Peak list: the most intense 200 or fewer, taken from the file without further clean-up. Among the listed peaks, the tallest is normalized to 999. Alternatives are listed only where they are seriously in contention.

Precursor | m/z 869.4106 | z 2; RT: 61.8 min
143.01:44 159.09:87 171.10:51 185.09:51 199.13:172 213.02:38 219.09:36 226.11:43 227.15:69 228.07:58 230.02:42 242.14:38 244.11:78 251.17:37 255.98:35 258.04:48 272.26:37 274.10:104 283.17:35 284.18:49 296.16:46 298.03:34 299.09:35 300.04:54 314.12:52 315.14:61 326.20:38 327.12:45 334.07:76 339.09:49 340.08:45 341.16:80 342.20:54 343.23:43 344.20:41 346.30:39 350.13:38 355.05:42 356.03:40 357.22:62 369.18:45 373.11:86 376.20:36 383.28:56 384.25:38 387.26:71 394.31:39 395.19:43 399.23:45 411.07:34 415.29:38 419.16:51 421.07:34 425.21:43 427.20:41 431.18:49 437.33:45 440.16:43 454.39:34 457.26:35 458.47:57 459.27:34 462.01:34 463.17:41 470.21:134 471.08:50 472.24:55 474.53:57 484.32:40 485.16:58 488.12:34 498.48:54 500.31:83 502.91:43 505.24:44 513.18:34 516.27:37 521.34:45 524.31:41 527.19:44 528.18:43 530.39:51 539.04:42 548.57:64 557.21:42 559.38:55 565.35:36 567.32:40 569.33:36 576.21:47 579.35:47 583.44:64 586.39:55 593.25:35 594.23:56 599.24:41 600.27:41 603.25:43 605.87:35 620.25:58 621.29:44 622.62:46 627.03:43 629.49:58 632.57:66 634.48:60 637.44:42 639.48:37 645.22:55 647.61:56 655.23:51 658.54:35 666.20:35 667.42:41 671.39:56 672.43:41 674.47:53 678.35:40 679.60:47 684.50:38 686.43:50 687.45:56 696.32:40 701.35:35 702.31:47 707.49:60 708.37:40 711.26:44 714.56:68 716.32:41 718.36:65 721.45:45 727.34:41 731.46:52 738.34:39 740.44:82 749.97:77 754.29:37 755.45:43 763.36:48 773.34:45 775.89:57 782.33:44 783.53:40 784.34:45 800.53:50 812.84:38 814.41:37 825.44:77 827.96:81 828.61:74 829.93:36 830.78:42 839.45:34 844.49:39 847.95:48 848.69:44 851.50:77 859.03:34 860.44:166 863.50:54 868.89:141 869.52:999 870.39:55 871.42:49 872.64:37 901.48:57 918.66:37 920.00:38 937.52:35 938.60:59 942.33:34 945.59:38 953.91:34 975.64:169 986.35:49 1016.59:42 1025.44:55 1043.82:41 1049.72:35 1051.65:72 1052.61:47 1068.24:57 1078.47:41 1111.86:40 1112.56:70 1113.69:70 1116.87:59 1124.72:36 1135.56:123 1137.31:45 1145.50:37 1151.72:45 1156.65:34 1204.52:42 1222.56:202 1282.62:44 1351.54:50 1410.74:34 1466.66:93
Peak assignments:
171.10 b2
185.09 y1
244.11 a3
272.26 b3
357.22 y3
369.18 b4-H2O
387.26 b4
470.21 y4
471.08 y4 M+1
516.27 b5
583.44 y5
603.25 b6
714.56 y6
763.36 b7
828.61 y7
860.44 p-H2O++
975.64 y8
1135.56 y9
1222.56 y10
1351.54 y11
1466.66 y12
Top candidate: LGTDESC[Carbamidomethyl]FNMILATR[Label:13C(6)15N(4)]
Certainty: 99%
Chemical formula: C66[13C]6H118N16[15N]4O25S2
Error: -2.0 ppm
Cleavages seen: 12 of 14
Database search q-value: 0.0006
Protein match: Annexin A7 (ANXA7, P20073)
Organism: Homo sapiens
Order taken from the database: L1-G2, A13-T14

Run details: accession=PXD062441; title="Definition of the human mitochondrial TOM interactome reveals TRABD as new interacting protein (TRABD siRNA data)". Organism: Homo sapiens. Conditions of this sample: strain: HEK293 Flp-In T-REx; material: whole cell lysate; medium: SILAC DMEM high glucose with 10% dialyzed FBS; time: 72 h after siRNA transfection; silac mix: TRABD siRNA versus non-targeting siRNA. Protease for the digest: trypsin. Fragmentation was carried out by HCD, with Orbitrap Ascend as the instrument. Fragment tolerance: 0.5 m/z.